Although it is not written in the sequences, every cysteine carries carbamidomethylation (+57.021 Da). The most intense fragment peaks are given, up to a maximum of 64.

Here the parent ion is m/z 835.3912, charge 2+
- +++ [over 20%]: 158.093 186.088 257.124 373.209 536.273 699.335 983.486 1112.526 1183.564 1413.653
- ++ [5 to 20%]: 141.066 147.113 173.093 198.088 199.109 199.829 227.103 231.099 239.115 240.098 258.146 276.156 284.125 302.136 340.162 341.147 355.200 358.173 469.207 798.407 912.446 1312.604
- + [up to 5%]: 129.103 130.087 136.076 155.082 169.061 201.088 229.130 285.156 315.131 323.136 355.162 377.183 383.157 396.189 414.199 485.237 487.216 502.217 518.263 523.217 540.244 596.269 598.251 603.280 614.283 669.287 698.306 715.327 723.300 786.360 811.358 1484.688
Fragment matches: 147.113 is y1, 276.156 is y2, 373.209 is y3, 536.273 is y4, 699.335 is y5, 798.407 is y6, 912.446 is y7, 983.486 is y8, 1112.526 is y9, 1183.564 is y10, 1312.604 is y11, 1413.653 is y12, 1484.688 is y13, 186.088 is b2, 257.124 is b3, 358.173 is b4, 487.216 is b5, 129.103 is y1-18, 130.087 is y1-17, 258.146 is y2-18, 355.200 is y3-18, 518.263 is y4-18, 169.061 is b2-17, 239.115 is b3-18, 240.098 is b3-17, 340.162 is b4-18, 341.147 is b4-17, 469.207 is b5-18, 540.244 is b6-18, 669.287 is b7-18, 158.093 is a2, 229.130 is a3, 155.082 is internal AT-18, 173.093 is internal AT, 199.109 is internal PE-28, 201.088 is internal EA, 227.103 is internal PE, 231.099 is internal TE, 284.125 is internal ATE-18, 285.156 is internal ANV, 302.136 is internal ATE, 315.131 is internal EAN, 377.183 is internal NVY, 414.199 is internal EANV, 136.076 is imm Y
Likeliest peptide: NAATEAEANVYYPEK
Estimated confidence: near certain
Calculated mass: 1668.7631 Da; Precursor mass error: +2.8 ppm; Bonds covered: 13 of 14; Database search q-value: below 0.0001

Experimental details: The protease here was trypsin. MS used: Q Exactive.